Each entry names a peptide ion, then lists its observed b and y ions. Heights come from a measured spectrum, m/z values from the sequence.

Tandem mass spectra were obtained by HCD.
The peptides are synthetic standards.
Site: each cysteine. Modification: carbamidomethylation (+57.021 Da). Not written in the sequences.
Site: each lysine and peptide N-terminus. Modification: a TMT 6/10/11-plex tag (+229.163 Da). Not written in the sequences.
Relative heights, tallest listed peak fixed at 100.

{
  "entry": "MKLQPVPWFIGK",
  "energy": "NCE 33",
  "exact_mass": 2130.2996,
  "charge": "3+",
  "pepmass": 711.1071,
  "mz_array": [578.370, 480.309, 976.582, 693.450, 433.297, 528.836, 488.795, 546.381, 1155.732, 959.611, 416.280, 719.936, 879.529, 376.276, 793.470, 1172.703, 359.738, 626.896, 718.469, 831.553, 850.012, 586.855, 1056.664, 1075.650],
  "intensity_array": [100, 53, 53, 20, 19, 19, 18, 17, 15, 9, 6, 6, 5, 4, 4, 4, 2, 2, 2, 2, 2, 1, 1, 1],
  "label": ["b6++", "b4++", "y6", "y4", "y2", "b5++", "y6++", "y3", "b6", "b4", "b3++", "b8++", "y5", "y1", "b9++", "y8", "b2++", "b7++", "b2", "b3", "b10++", "y8++", "b5", "y7"]
}

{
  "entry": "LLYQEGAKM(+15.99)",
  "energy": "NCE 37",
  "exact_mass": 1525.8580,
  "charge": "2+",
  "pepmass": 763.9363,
  "mz_array": [343.254, 456.338, 619.402, 681.413, 747.460, 876.503, 1004.561, 933.524, 651.370, 780.412, 523.311, 908.471, 1071.534, 1184.618, 594.348],
  "intensity_array": [100, 75, 40, 31, 28, 23, 19, 11, 8, 5, 4, 4, 4, 3, 2],
  "label": ["b1", "b2", "b3", "b8++", "b4", "b5", "b7", "b6", "y4", "y5", "y2", "y6", "y7", "y8", "y3"]
}

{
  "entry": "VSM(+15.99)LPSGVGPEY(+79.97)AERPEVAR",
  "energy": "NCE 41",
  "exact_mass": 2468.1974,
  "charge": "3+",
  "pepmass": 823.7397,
  "mz_array": [571.320, 175.119, 329.239, 416.271, 563.306, 345.224, 727.327, 676.390, 364.214, 698.816, 805.372, 897.415, 585.769, 246.156, 464.254, 917.496, 1453.647, 927.501, 776.861, 428.735, 1016.565, 474.267, 1170.530],
  "intensity_array": [100, 96, 70, 67, 47, 41, 38, 35, 27, 22, 22, 22, 20, 19, 11, 10, 9, 7, 6, 5, 5, 4, 4],
  "label": ["y5", "y1", "b1", "b2", "b3", "y3", "y12++", "b4", "y6++", "y11++", "y14++", "y16++", "y9++", "y2", "y8++", "b7", "y12", "y8", "y13++", "y7++", "b8", "y4", "y9"]
}